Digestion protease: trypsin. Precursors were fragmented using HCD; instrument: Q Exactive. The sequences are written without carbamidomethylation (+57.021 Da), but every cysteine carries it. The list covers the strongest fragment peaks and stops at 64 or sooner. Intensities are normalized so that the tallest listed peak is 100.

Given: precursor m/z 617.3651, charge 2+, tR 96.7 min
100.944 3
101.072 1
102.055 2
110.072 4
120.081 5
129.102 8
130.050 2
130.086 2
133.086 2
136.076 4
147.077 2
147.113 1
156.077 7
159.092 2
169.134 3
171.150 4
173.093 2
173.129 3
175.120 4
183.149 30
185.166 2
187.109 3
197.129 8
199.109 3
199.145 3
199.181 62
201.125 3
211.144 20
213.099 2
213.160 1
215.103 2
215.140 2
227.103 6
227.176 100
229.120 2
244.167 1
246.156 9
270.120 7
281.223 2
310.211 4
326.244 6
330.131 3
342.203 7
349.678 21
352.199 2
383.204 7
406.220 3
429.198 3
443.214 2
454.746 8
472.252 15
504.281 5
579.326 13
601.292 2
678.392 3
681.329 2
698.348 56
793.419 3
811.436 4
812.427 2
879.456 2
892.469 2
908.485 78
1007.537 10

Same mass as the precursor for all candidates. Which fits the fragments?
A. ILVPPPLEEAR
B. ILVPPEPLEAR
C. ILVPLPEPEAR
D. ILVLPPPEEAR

The answer is C. Ion matches (b and y): 10 for A, 10 for B, 13 for C and 11 for D.

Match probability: 99%
Labelled peaks: 102.055 imm. E | 169.134 internal VP-CO | 175.120 y1 | 183.149 internal PL-CO | 185.166 internal LV-CO | 197.129 internal VP | 199.109 internal PE-CO | 199.181 a2 | 211.144 internal PL | 213.160 internal LV | 227.103 internal PE | 227.176 b2 | 246.156 y2 | 310.211 internal LVP | 326.244 b3 | 349.678 y6²⁺ | 406.220 y7²⁺ | 454.746 y8²⁺ | 472.252 y4 | 504.281 y9²⁺ | 601.292 y5 | 698.348 y6 | 793.419 y7-H2O | 811.436 y7 | 908.485 y8